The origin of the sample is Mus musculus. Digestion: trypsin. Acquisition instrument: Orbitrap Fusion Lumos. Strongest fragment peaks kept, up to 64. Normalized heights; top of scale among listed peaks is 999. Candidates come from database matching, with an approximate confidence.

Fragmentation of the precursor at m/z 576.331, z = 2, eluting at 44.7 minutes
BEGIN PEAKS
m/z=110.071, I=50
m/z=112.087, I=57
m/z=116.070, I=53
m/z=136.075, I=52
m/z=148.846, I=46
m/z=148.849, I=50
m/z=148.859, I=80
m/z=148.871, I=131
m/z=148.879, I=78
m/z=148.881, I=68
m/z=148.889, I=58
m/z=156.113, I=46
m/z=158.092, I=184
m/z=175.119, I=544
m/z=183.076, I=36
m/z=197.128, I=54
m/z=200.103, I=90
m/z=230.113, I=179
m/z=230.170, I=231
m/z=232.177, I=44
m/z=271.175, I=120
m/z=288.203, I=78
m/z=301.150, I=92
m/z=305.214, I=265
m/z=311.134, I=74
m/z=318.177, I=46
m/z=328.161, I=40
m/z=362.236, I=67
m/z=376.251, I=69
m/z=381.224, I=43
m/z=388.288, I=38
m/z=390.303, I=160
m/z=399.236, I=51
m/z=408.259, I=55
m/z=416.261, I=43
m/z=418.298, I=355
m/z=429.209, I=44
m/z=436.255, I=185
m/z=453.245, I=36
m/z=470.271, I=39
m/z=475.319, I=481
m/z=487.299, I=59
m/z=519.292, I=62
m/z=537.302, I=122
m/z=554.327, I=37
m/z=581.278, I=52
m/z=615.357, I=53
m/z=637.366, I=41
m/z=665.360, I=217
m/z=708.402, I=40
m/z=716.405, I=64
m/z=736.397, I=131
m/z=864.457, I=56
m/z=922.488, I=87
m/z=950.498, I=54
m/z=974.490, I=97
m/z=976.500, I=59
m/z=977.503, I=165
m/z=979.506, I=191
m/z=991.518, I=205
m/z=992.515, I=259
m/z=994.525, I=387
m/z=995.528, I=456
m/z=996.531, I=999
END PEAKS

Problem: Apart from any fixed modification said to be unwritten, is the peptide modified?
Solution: Yes, the peptide has a TMTpro tag on the N-terminus.

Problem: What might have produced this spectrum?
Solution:
1. (tmtpro)-MTQAQLR (prob. 0.99)

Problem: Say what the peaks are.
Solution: 112.09 -> immonium R-NH3 | 158.09 -> y1-NH3 | 175.12 -> y1 | 271.18 -> y2-NH3 | 288.20 -> y2 | 301.15 -> internal TQA | 305.21 -> intact tag | 328.16 -> internal QAQ | 399.24 -> y3-NH3 | 408.26 -> a1 | 416.26 -> y3 | 429.21 -> internal TQAQ | 436.26 -> b1 | 470.27 -> y4-NH3 | 487.30 -> y4 | 519.29 -> b2-H2O | 537.30 -> b2 | 615.36 -> y5 | 637.37 -> a3 | 665.36 -> b3 | 708.40 -> a4 | 716.41 -> y6 | 736.40 -> b4 | 864.46 -> b5

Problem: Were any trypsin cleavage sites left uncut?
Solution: There are none.

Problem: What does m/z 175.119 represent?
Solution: m/z 175.119 represents y1, namely the last residue (R), charge 1+.

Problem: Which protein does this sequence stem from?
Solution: Nuclear respiratory factor 1 (Nrf1, Q9WU00), residues 200 to 206.

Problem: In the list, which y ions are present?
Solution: y1, y2, y3, y4, y5 and y6.